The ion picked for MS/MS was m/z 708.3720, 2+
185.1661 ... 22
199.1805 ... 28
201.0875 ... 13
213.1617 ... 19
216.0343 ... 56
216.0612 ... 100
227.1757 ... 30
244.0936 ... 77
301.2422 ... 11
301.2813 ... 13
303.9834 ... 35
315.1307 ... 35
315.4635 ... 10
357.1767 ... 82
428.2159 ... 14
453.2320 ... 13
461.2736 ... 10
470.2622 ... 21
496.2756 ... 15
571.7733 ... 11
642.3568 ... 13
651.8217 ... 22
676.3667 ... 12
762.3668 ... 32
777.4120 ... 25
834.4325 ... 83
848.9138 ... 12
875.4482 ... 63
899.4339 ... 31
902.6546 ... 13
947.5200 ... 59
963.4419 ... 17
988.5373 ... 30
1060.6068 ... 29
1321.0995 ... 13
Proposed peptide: AENLLLDADSNIK 99%
Calculated mass: 1414.7304 Da
Error: -0.7 ppm
Intensity explained: 19%
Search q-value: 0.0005
Marked peaks:
461.2736,y4
762.3668,y7
875.4482,y8
988.5373,y9
201.0875,b2
315.1307,b3
428.2159,b4

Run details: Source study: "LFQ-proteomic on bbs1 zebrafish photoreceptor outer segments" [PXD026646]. Derived from Danio rerio. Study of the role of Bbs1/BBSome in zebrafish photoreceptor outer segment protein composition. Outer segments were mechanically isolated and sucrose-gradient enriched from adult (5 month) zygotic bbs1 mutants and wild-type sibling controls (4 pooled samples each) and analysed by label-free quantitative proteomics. Conditions of this sample: material: photoreceptor outer segments (retina); genotype: bbs1 knockout; time: adult, 5 months; extract: sucrose gradient enriched outer segments. The protein sample was treated with trypsin for digestion. Spectra were acquired by HCD fragmentation; the instrument was Q Exactive HF.